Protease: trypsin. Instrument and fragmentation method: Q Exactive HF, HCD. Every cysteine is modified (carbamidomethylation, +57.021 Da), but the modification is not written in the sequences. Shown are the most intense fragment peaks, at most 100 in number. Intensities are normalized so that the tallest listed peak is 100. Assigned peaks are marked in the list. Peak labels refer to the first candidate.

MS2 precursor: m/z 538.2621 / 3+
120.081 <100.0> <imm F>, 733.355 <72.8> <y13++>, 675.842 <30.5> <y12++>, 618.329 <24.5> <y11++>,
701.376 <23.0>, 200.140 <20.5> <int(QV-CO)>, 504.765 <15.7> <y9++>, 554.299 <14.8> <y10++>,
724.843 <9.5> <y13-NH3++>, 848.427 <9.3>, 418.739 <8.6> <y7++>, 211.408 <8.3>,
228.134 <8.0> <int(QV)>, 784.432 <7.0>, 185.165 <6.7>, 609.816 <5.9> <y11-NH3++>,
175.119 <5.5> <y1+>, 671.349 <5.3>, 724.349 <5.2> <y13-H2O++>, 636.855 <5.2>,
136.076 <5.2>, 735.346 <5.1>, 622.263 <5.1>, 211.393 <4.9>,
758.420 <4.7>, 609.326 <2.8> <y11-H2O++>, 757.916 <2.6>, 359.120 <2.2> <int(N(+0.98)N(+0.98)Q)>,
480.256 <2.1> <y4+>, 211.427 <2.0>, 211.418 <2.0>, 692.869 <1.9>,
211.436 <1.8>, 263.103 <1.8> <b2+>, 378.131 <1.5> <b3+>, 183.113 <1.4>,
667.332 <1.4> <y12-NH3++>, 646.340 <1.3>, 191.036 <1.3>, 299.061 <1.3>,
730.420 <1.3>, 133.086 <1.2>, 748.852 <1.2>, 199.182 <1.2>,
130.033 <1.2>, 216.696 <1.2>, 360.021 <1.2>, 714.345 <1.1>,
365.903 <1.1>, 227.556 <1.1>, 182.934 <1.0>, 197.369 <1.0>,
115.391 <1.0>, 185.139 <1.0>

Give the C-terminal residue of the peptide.
Arginine [R].

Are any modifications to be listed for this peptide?
Yes, namely deamidation on N2 and deamidation on N3.

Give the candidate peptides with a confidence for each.
FN(+0.98)N(+0.98)QVGDRTVGFTR, near certain, 99%

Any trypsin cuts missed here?
1 (after R8).

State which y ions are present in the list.
y1, y4, y7, y9, y10, y11, y12 and y13.